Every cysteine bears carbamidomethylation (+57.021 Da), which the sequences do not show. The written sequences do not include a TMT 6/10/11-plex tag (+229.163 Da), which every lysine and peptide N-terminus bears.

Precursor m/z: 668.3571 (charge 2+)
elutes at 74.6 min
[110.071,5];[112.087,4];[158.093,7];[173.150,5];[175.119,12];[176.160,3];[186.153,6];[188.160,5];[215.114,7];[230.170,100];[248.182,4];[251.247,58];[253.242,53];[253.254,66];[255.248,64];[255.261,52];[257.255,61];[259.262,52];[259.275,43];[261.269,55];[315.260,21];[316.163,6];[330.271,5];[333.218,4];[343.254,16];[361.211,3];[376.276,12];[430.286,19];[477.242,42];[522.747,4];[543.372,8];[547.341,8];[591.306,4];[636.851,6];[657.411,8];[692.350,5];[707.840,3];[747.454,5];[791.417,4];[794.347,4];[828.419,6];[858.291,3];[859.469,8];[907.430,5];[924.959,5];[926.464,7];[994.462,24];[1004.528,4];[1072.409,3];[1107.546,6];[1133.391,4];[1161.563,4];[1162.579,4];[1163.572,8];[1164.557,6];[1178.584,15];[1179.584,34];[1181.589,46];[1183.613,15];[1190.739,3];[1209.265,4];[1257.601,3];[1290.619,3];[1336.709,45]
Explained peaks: 175.119 is y1 +R, 477.242 is y5, 343.254 is b1 +I, 430.286 is b2 +S, 543.372 is b3 +I, 657.411 is b4 +N, 859.469 is b6 +SD, 158.093 is y1-NH3, 215.114 is y2-NH3, 316.163 is y3-NH3, 315.260 is a1, 112.087 is imm R-NH3, 230.170 is cleaved tag
Match: ISINSDGSTGR
Match confidence: 90%
Modified residues: only the fixed ones; Precursor mass error: +0.3 ppm; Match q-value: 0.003; Protein match: Phosphoinositide phospholipase C (MGAL_10B063215, A0A8B6GJX6); Species: Mytilus galloprovincialis; Residues whose order the peaks leave open: S5-D6, G7-G10

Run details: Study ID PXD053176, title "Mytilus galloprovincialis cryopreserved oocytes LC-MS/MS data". The biological source of the sample is Mytilus galloprovincialis. Conditions of this sample: material: oocytes; multiplexed conditions: seawater control, DMSO 1.5 M, ethylene glycol 1.5 M, each cryoprotectant with flash freezing or monitored slow freezing; fraction: 4. Digestion enzyme: trypsin. Spectra were acquired on LTQ Orbitrap Elite.